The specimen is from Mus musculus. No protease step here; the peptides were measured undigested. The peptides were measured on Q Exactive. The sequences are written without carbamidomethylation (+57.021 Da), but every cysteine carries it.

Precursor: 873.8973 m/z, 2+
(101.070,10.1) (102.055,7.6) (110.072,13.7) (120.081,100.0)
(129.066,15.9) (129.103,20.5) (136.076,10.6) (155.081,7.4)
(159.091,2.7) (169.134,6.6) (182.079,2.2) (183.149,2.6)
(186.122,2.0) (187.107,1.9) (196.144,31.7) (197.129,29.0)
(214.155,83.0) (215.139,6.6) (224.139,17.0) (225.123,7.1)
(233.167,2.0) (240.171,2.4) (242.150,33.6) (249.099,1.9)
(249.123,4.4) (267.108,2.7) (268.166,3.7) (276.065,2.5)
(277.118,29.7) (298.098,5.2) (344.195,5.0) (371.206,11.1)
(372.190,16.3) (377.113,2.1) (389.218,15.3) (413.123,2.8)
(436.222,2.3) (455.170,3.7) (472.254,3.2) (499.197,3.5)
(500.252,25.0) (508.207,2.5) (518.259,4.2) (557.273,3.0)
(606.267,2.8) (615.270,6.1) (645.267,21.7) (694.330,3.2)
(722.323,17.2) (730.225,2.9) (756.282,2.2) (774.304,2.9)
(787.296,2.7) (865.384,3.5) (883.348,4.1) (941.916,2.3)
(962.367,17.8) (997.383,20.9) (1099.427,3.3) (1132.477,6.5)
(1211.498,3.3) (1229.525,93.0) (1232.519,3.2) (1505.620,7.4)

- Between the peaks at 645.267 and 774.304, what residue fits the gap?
  Peak-to-peak difference 129.037; matches glutamate (E), residue mass 129.043.

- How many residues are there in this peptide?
  The peptide is 15 residues long.

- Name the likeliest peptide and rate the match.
  QIFEPGLGMEHCDTL (99%)

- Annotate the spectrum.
  a1 = 101.070 | imm. E = 102.055 | imm. H = 110.072 | imm. F = 120.081 | internal PG = 155.081 | a2 = 214.155 | y2-18 = 215.139 | b2-18 = 224.139 | b2-17 = 225.123 | b2 = 242.150 | internal EH-18 = 249.099 | internal FE-28 = 249.123 | internal EH = 267.108 | internal PGL = 268.166 | internal CD = 276.065 | internal FE = 277.118 | internal HC = 298.098 | b3-18 = 371.206 | b3-17 = 372.190 | internal CDT = 377.113 | b3 = 389.218 | internal HCD = 413.123 | internal GMEH = 455.170 | b4-18 = 500.252 | y4 = 508.207 | b4 = 518.259 | y11-18^2 = 606.267 | y11^2 = 615.270 | y5 = 645.267 | y6 = 774.304 | precursor-17^2 = 865.384 | y8 = 962.367 | y10 = 1132.477 | y11 = 1229.525 | y13 = 1505.620

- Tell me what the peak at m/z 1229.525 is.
  The annotation at m/z 1229.525 is y11, which stands for the last 11 residues (PGLGMEHCDTL), charge 1+.

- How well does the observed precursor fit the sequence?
  Theory gives m/z 873.8949; the error is then +2.7 ppm.

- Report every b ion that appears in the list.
  b2, b3 and b4.